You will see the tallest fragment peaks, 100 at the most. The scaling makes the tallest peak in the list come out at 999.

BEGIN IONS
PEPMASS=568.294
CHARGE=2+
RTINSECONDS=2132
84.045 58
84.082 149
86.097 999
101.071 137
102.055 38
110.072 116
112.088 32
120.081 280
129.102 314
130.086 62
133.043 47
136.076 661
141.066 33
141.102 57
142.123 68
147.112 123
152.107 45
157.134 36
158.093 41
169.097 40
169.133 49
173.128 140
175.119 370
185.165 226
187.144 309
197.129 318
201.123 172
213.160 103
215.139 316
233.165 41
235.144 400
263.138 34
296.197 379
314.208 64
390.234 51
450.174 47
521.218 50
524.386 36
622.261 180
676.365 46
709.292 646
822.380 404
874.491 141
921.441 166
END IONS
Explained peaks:
immonium L/I 86.10
y6 709.29
y7 822.38
b3-H2O 296.20
y1 175.12
b2-H2O 197.13
b2 215.14
a2 187.14
internal VL-CO 185.17
y5 622.26
internal TV 201.12
y8 921.44
internal TV-CO 173.13
internal VL 213.16
b3 314.21
y4 521.22
y3 450.17
immonium C(cam) 133.04
y1-NH3 158.09
immonium R-NH3 112.09
Leading candidate: LTVLSTAC(cam)DR, firm, 99%
Elemental formula: C46H82N14O17S
Explained intensity: 62%
Bond coverage: 7 of 9
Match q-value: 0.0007
Order not fixed by the main ion series: L1-T2, C8-D9

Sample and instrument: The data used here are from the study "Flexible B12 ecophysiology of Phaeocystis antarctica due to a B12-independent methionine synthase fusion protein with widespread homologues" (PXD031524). Origin (species): Phaeocystis antarctica. Enzyme used for proteolysis: trypsin. Note that the instrument was Q Exactive.